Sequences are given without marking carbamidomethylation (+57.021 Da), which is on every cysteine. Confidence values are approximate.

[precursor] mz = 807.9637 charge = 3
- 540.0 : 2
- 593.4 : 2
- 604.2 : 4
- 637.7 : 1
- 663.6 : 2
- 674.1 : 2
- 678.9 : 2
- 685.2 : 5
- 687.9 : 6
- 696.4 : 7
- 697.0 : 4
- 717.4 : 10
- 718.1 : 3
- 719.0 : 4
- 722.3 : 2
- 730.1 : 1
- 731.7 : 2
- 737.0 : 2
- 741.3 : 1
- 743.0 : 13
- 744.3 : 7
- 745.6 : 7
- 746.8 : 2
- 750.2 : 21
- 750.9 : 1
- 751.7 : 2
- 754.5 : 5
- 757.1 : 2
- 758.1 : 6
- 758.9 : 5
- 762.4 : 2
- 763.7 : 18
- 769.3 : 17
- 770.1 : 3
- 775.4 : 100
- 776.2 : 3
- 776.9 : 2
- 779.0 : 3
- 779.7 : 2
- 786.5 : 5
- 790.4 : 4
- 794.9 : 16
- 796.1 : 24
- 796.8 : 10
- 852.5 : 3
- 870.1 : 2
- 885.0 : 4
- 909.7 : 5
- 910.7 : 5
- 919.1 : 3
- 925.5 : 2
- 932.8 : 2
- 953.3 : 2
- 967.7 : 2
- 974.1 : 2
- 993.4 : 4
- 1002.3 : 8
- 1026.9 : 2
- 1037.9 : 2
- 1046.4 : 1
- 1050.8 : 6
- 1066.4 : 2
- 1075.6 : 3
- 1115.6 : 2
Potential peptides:
#1 SSM(ox)S(ph)DDDVDS(ph)EDELKMMIAK 0.70
#2 S(ph)SM(ox)SDDDVDS(ph)EDELKMMIAK 0.15
#3 SS(ph)M(ox)SDDDVDS(ph)EDELKMMIAK 0.15
Same sequence; the site is what is uncertain.
Source protein: Nucleolar protein 8 (Nol8, Q3UHX0); Position in protein: 297-316
Peak identities (first sequence):
687.9	y11++
852.5	y14++
750.2	y18+++
604.2	b5
719.0	b6
696.4	y12-H3PO4++
1002.3	y17-H3PO4++
1075.6	y18-H3PO4++
717.4	y18-H3PO4+++
794.9	y13++ or b13++
775.4	prec-H3PO4+++

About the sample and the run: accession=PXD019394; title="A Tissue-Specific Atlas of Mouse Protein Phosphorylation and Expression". Sampled organism(s): Mus musculus. Recorded for this sample: run type: fraction series; material: testis; extract: phosphopeptides, SCX-IMAC enrichment; fraction: 4. Proteolytic enzyme: trypsin. Instrument: LTQ Orbitrap; fragmentation: CID. Fragment tolerance: 0.5 m/z.